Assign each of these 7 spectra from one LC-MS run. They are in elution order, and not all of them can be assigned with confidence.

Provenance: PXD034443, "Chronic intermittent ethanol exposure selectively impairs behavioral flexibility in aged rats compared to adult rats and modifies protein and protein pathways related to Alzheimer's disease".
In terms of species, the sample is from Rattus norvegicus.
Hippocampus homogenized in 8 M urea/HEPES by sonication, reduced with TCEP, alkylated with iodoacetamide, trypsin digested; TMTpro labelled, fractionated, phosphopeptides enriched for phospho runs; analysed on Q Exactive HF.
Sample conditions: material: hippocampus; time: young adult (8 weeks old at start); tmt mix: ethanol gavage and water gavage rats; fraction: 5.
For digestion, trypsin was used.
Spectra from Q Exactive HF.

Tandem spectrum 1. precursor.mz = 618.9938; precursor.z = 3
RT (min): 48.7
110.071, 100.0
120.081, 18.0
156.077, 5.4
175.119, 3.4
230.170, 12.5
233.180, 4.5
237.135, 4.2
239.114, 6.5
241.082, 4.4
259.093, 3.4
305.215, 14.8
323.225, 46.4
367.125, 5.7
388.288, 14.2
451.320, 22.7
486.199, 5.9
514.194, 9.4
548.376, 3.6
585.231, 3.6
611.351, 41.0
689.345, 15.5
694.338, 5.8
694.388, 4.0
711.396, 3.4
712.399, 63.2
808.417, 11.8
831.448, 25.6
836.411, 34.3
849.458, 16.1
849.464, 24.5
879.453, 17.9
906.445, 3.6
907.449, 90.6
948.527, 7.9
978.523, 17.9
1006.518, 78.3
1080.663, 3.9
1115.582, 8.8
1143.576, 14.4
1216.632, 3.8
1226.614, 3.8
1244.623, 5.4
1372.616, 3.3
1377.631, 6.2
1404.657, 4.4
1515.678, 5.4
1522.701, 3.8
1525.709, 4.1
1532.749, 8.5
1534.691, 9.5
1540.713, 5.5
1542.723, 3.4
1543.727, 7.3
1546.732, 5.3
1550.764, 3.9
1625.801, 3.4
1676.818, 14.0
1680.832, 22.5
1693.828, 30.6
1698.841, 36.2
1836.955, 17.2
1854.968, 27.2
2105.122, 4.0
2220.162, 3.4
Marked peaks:
  451.32 y1 +K[TMTpro]
  611.35 y2 +C[Carbamidomethyl]
  712.40 y3 +T
  849.46 y4 +H
  948.53 y5 +V
  689.35 b4
  836.41 b5 +F
  907.45 b6 +A
  1006.52 b7 +V
  1143.58 b8 +H
  1244.62 b9 +T
  1404.66 b10 +C[Carbamidomethyl]
  694.39 y3-18
  831.45 y4-18
  1226.61 b9-18
  808.42 a5
  879.45 a6
  978.52 a7
  1115.58 a8
  1216.63 a9
  1854.97 p
  237.14 internal VH
  239.11 internal HT
  110.07 imm. H
  120.08 imm. F
  305.22 intact tag
Best hit: [TMTpro]-Q[Ammonia-loss]GESFAVHTC[Carbamidomethyl]K[TMTpro] (moderate, 70%); alternatively something else (very low, 30%)

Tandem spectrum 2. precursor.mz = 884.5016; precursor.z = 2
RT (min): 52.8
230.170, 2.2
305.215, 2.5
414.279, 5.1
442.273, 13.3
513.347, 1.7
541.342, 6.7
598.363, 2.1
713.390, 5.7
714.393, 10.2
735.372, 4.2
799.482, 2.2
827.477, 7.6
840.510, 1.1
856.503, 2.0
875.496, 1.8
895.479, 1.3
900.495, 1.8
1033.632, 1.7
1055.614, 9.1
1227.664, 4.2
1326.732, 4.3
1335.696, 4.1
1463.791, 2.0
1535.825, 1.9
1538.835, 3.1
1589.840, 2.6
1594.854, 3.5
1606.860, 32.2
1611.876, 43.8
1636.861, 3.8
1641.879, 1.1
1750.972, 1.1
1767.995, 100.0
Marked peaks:
  1033.63 y8
  1227.66 y10 +GD[Cation:Na]
  1326.73 y11 +V
  442.27 b1 +[TMTpro]-H
  541.34 b2 +V
  598.36 b3 +G
  735.37 b4 +D[Cation:Na]
  414.28 a1
  513.35 a2
  875.50 p-18^2+
  1768.00 p
  305.22 intact tag
Best hit: [TMTpro]-HVGDLGNVAAGK[TMTpro], carrying a sodium ion in place of a proton (+21.982 Da) at an undetermined site (low, 40%); alternatively something else (low, 60%)

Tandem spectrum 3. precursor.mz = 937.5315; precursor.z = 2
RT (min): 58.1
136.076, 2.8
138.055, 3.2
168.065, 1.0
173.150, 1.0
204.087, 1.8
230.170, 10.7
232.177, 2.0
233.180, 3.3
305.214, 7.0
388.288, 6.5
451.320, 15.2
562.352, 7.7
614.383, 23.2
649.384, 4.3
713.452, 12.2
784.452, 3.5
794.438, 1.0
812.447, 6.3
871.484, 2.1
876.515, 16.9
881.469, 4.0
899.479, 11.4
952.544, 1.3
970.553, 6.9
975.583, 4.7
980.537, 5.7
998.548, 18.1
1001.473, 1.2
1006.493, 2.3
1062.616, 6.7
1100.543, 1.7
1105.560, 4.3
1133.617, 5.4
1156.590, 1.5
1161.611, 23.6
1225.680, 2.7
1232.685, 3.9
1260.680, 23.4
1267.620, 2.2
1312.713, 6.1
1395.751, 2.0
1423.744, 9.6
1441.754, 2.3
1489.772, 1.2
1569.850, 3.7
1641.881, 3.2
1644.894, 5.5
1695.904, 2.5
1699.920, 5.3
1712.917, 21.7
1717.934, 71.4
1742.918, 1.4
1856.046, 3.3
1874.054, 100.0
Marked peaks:
  451.32 y1 +K[TMTpro]
  614.38 y2 +Y
  713.45 y3 +V
  876.52 y4 +Y
  975.58 y5 +V
  1062.62 y6 +S
  1225.68 y7 +Y
  1312.71 y8 +S
  1441.75 y9 +E
  562.35 b2 +K[TMTpro]E
  649.38 b3 +S
  812.45 b4 +Y
  899.48 b5 +S
  998.55 b6 +V
  1161.61 b7 +Y
  1260.68 b8 +V
  1423.74 b9 +Y
  794.44 b4-18
  881.47 b5-18
  980.54 b6-18
  784.45 a4
  871.48 a5
  970.55 a6
  1133.62 a7
  1232.69 a8
  1395.75 a9
  1874.05 p
  136.08 imm. Y
  305.21 intact tag
Best hit: K[TMTpro]ESYSVYVYK[TMTpro] (moderate, 70%); alternatively [TMTpro]-KESYSVYVYK[TMTpro] (very low, 25%)
Positional isomers that this scan does not fully resolve.

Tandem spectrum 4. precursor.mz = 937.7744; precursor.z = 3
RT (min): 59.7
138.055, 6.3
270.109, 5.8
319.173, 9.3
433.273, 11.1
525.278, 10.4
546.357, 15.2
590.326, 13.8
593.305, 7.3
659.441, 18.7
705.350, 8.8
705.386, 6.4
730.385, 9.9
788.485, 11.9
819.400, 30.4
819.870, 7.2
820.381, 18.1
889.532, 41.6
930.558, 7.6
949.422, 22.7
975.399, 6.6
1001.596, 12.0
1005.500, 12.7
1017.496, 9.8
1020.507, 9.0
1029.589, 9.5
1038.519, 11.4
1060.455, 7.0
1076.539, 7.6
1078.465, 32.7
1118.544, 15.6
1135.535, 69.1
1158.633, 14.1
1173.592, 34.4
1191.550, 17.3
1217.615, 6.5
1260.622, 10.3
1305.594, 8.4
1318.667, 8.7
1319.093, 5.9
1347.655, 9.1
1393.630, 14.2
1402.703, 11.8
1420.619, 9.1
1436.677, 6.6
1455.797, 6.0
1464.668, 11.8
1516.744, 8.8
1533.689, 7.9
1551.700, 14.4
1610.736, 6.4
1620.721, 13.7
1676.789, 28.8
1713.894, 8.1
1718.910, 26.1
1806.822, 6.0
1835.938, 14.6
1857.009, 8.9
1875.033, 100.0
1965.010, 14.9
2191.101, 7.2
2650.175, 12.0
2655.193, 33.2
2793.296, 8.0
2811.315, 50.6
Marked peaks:
  593.31 y5
  819.40 y7 +PE
  1005.50 y9 +SV
  1076.54 y10 +A
  1173.59 y11 +P
  1260.62 y12 +S
  1347.66 y13 +S
  1676.79 y17
  705.39 b3 +[TMTpro]-ERD
  1020.51 b5 +WE
  1135.54 b6 +N[Deamidated]
  1393.63 b9 +GSN
  1464.67 b10 +A
  1551.70 b11 +S
  819.87 b12^2+ +S
  1806.82 b14 +PA
  1191.55 b19^2+
  1533.69 b11-18
  1620.72 b12-18
  1436.68 a10
  2811.32 p
Best hit: [TMTpro]-ERDWEN[Deamidated]GSNASSPASVPEYTGPR (very high, 99%)

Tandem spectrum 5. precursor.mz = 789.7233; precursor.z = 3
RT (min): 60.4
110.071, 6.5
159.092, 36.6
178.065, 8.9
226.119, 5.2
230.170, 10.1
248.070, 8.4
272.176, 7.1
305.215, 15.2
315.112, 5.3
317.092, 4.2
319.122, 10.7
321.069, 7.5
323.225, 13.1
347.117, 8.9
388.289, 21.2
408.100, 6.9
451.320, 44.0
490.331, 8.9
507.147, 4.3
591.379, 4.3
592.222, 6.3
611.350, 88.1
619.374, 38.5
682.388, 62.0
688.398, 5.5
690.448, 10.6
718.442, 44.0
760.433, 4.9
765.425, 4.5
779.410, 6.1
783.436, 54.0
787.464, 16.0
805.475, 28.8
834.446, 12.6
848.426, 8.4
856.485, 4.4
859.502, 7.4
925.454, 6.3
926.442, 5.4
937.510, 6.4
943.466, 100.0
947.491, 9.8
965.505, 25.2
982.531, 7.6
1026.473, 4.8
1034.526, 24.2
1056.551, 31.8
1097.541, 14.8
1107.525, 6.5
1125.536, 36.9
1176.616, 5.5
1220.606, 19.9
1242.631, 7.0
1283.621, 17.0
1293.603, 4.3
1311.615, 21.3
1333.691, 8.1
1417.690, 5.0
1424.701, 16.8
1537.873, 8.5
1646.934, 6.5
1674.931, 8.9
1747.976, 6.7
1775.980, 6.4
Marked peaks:
  451.32 y1 +K[TMTpro]
  611.35 y2 +C[Carbamidomethyl]
  682.39 y3 +A
  783.44 y4 +T
  943.47 y5 +C[Carbamidomethyl]
  1056.55 y6 +I
  1242.63 y7 +W
  490.33 b2 +K[TMTpro]G
  619.37 b3 +E
  718.44 b4 +V
  805.48 b5 +S
  965.51 b6 +C[Carbamidomethyl]
  1125.54 b7 +C[Carbamidomethyl]
  1311.62 b8 +W
  1424.70 b9 +I
  765.43 y4-18
  925.45 y5-18
  926.44 y5-17
  787.46 b5-18
  947.49 b6-18
  1107.53 b7-18
  1293.60 b8-18
  591.38 a3
  690.45 a4
  937.51 a6
  1097.54 a7
  1283.62 a8
  248.07 internal SC[Carbamidomethyl]
  319.12 internal C[Carbamidomethyl]W-28
  321.07 internal C[Carbamidomethyl]C[Carbamidomethyl]
  347.12 internal C[Carbamidomethyl]W
  408.10 internal SC[Carbamidomethyl]C[Carbamidomethyl]
  507.15 internal C[Carbamidomethyl]C[Carbamidomethyl]W
  159.09 imm. W
  305.22 intact tag
Best hit: K[TMTpro]GEVSC[Carbamidomethyl]C[Carbamidomethyl]WIC[Carbamidomethyl]TAC[Carbamidomethyl]K[TMTpro] (high, 85%); alternatively [TMTpro]-KGEVSC[Carbamidomethyl]C[Carbamidomethyl]WIC[Carbamidomethyl]TAC[Carbamidomethyl]K[TMTpro] (very low, 10%)
Positional isomers that this scan does not fully resolve.

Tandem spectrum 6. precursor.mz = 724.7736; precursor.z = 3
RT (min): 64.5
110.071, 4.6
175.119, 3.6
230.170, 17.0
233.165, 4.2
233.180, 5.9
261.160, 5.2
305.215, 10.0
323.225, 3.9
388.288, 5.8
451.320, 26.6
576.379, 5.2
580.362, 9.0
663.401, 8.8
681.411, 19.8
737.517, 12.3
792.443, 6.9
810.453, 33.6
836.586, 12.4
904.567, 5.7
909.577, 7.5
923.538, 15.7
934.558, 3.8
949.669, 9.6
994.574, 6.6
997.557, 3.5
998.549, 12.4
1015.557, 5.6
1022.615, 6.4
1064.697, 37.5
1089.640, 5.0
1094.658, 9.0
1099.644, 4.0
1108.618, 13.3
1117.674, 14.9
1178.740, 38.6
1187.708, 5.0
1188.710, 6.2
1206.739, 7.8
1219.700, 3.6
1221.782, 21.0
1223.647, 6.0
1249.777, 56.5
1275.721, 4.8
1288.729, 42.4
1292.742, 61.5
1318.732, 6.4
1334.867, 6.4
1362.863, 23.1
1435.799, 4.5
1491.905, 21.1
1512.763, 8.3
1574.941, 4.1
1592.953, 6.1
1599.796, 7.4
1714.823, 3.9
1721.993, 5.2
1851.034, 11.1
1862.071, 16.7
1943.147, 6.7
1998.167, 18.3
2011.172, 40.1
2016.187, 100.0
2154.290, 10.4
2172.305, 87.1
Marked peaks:
  451.32 y1 +K[TMTpro]
  580.36 y2 +E
  681.41 y3 +T
  810.45 y4 +E
  923.54 y5 +I
  994.57 y6 +A
  1108.62 y7 +N
  1223.65 y8 +D
  1435.80 y10 +VL
  737.52 b1 +[TMTpro]-K[TMTpro]
  836.59 b2 +V
  949.67 b3 +L
  1064.70 b4 +D
  1178.74 b5 +N
  1249.78 b6 +A
  1362.86 b7 +I
  1491.91 b8 +E
  1592.95 b9 +T
  1721.99 b10 +E
  663.40 y3-18
  792.44 y4-18
  1574.94 b9-18
  1221.78 a6
  1334.87 a7
  2172.31 p
  305.22 intact tag
Best hit: [TMTpro]-K[TMTpro]VLDNAIETEK[TMTpro] (very high, 99%)

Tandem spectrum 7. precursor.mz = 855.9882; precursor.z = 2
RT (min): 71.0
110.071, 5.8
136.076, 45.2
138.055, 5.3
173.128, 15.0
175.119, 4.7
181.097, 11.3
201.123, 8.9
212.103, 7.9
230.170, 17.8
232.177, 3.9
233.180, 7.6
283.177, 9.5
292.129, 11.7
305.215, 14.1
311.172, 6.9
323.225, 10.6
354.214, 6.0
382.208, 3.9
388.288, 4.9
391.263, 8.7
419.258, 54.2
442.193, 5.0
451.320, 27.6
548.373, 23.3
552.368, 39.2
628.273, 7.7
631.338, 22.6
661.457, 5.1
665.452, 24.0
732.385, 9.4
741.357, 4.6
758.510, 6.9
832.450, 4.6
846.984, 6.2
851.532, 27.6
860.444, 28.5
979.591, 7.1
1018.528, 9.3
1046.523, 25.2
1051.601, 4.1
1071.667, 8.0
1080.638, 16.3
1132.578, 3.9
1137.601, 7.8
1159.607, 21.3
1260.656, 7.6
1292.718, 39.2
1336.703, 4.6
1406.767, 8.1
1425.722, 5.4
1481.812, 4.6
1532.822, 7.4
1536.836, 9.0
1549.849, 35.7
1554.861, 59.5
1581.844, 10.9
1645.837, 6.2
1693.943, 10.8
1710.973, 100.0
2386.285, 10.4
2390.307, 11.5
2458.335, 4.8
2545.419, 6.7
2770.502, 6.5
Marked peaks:
  451.32 y1 +K[TMTpro]
  552.37 y2 +T
  665.45 y3 +I
  851.53 y4 +W
  979.59 y5 +Q
  1080.64 y6 +T
  1292.72 y8 +PD
  419.26 b1 +[TMTpro]-N
  631.34 b3 +PD
  732.39 b4 +T
  860.44 b5 +Q
  1046.52 b6 +W
  1159.61 b7 +I
  1260.66 b8 +T
  391.26 a1
  832.45 a5
  1018.53 a6
  846.98 p-18^2+
  1710.97 p
  442.19 internal PDTQ
  628.27 internal PDTQW
  741.36 internal PDTQWI
  305.22 intact tag
Best hit: [TMTpro]-NPDTQWITK[TMTpro] (very high, 99%)